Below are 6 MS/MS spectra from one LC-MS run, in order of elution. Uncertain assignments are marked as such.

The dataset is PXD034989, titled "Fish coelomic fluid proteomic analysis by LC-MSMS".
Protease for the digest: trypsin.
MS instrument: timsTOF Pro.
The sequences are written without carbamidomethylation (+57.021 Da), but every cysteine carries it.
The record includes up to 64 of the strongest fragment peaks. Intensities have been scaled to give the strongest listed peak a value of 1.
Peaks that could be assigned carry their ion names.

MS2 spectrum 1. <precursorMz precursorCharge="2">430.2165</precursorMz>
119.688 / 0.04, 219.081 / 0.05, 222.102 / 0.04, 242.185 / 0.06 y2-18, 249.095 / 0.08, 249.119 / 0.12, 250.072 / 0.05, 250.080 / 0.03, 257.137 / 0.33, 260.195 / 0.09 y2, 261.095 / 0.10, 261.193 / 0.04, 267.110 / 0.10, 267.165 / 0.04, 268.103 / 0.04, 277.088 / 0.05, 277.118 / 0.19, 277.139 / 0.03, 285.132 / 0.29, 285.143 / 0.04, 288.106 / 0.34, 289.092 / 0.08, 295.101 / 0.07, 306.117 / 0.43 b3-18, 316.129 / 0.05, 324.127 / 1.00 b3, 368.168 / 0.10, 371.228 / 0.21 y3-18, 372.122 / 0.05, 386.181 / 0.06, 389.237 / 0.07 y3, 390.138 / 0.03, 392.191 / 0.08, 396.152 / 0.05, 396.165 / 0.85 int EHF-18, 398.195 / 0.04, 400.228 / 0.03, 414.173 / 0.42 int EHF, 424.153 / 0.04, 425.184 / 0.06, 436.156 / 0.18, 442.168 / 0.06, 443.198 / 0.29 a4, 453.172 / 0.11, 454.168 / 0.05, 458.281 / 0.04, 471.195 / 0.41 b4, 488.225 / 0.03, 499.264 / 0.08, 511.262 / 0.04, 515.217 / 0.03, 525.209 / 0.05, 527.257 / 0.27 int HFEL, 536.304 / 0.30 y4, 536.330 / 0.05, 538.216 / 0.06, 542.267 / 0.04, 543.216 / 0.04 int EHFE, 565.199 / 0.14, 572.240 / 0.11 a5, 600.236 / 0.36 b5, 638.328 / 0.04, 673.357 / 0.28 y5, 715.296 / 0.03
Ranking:
#1 GEHFELK (prob. 0.50)

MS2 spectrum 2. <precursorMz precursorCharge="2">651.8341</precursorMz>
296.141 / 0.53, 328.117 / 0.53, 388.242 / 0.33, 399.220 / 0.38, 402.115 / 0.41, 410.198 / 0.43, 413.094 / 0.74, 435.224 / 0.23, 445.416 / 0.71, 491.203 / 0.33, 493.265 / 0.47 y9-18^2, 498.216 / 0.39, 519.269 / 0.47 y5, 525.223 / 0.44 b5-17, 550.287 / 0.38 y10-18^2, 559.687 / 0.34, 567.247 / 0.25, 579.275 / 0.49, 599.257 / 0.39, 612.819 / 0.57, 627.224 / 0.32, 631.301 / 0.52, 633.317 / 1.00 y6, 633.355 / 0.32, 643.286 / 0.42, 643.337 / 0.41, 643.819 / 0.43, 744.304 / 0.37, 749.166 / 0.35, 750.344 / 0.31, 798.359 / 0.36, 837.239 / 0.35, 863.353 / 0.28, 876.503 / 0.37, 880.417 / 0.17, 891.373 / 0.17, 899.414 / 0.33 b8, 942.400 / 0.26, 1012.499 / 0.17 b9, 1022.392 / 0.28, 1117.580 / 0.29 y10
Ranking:
#1 NANELKNDISGK (prob. 0.75)

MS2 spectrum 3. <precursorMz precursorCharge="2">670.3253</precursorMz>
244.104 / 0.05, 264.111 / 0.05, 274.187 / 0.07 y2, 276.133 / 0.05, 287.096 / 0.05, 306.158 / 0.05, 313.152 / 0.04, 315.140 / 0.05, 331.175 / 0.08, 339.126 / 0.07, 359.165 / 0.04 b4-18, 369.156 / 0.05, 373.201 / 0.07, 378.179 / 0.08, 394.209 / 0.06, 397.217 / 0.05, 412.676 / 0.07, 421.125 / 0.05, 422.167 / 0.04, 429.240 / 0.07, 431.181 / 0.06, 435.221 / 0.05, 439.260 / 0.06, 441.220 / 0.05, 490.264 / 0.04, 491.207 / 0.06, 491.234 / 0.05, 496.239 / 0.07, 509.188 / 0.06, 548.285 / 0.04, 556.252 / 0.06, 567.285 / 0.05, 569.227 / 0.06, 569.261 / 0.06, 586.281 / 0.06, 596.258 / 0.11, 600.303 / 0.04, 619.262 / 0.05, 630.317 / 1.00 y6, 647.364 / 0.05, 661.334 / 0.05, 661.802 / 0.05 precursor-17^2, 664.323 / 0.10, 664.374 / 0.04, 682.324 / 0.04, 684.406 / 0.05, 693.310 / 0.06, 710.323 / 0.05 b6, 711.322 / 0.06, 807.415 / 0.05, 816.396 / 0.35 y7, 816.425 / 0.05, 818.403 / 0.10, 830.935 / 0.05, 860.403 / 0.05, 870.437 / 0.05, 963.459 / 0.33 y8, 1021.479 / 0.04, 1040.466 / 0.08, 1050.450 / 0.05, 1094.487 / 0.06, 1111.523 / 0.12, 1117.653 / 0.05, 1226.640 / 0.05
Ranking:
#1 AGTFFWPGSDVR (prob. 0.80)

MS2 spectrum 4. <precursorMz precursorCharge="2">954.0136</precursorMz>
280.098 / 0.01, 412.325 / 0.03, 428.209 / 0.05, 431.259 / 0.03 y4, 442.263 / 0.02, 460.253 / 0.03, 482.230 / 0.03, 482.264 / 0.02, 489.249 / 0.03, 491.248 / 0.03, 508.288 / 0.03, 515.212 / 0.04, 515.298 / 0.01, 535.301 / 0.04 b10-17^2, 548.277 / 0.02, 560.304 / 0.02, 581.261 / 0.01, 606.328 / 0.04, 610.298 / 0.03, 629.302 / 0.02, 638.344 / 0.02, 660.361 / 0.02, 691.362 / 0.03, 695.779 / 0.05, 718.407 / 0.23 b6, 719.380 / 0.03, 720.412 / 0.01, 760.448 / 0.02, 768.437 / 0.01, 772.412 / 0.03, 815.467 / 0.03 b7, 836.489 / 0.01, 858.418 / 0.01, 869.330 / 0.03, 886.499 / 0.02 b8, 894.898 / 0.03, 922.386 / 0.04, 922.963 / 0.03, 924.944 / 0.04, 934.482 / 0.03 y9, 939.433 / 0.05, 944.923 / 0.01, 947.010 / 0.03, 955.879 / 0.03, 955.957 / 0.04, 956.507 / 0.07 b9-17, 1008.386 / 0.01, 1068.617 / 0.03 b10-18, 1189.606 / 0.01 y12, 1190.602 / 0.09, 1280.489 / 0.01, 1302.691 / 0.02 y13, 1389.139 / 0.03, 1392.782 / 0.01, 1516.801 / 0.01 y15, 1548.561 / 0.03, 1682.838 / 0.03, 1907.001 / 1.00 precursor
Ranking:
#1 KVYDVIPASIMAGMVQGK (prob. 0.85)

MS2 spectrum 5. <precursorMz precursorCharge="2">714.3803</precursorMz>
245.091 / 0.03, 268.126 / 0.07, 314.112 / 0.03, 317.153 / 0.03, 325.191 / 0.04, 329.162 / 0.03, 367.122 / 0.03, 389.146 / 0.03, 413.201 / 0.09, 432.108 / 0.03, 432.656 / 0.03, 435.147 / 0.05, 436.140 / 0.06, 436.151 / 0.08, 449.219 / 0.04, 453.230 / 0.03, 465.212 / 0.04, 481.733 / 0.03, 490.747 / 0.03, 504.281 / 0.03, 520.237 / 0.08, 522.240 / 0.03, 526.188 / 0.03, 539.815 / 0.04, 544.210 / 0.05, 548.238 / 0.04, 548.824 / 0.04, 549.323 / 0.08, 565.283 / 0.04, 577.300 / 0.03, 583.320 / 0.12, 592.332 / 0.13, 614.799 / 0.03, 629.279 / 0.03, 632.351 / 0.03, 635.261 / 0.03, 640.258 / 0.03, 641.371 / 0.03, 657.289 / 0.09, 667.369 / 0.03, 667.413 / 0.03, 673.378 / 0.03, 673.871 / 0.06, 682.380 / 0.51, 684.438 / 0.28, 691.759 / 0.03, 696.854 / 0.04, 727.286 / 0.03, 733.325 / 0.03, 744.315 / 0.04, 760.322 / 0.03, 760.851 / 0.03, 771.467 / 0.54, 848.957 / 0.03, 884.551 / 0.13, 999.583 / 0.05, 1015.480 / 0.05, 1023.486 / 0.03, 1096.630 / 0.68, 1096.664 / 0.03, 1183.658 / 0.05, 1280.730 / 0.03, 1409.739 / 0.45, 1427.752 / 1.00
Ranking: unassigned

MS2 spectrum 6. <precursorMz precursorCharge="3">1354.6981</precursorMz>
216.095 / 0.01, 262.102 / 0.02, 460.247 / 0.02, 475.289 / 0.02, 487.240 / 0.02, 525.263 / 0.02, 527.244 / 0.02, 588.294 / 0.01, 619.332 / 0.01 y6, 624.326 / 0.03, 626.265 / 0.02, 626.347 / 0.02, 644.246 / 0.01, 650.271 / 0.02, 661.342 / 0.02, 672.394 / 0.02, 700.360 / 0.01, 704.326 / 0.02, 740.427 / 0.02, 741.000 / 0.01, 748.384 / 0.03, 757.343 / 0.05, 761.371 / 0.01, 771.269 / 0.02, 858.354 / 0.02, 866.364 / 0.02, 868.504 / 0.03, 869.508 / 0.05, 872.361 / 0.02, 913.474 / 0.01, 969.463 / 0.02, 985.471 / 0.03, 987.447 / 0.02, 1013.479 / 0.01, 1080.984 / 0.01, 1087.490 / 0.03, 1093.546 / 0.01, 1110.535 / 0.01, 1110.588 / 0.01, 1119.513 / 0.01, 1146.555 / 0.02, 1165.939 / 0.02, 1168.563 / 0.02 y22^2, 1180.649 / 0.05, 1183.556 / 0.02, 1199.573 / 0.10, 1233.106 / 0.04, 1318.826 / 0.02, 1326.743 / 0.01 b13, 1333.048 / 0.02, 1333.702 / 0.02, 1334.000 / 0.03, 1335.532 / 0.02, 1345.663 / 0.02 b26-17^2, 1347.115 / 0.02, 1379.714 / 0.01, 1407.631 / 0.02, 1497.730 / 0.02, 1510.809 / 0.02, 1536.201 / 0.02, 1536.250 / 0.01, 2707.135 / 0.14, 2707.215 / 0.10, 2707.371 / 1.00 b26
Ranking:
#1 RSGVQMVSAALLLLSLSGCSSMDVLMPNNINALNGTTVK (prob. 0.40)
#2 VSFEM[Oxidation]VFLLAREGQGSTLLNREGQGSTLLNQPGLLDR (prob. 0.10)
Different peptides fit this precursor.